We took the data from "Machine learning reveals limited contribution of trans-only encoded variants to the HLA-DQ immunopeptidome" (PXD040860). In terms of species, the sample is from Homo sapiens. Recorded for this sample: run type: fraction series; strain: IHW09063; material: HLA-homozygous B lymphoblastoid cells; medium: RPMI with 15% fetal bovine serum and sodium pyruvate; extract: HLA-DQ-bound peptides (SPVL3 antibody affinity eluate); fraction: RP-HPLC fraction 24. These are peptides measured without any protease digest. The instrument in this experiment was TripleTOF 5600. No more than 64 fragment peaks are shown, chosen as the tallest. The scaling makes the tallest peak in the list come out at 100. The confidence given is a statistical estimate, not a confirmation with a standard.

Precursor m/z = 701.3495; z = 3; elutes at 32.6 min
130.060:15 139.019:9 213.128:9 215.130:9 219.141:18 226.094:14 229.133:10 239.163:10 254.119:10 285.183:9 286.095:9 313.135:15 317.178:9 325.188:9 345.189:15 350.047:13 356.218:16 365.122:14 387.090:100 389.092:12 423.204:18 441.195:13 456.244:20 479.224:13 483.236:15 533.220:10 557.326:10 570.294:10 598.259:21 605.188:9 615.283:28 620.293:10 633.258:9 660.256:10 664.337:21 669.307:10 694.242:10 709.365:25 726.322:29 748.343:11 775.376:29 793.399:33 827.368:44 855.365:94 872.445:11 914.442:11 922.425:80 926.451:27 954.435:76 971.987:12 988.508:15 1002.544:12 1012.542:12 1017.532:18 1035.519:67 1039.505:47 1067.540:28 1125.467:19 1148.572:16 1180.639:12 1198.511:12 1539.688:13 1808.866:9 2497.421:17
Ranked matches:
  (pyro)-QSRENQEVILEEVRDFQ: 99%
Formula: C89H140N26O33 | Calculated mass: 2101.0076 Da | Matched intensity: 46% | Backbone bonds with an ion: 9 of 16 | Residues whose order the peaks leave open: Q1-N5, V13-D15, F16-Q17
Peak assignments:
int ILE: 356.218
b_5: 598.259
y_5: 664.337
b_6: 726.322
y_6-H2O: 775.376
y_6: 793.399
a_7: 827.368
b_7: 855.365
y_7: 922.425
a_8: 926.451
b_8: 954.435
y_8-H2O: 1017.532
y_8: 1035.519
b_9: 1067.540
y_9: 1148.572
b_10: 1180.639
b_15: 1808.866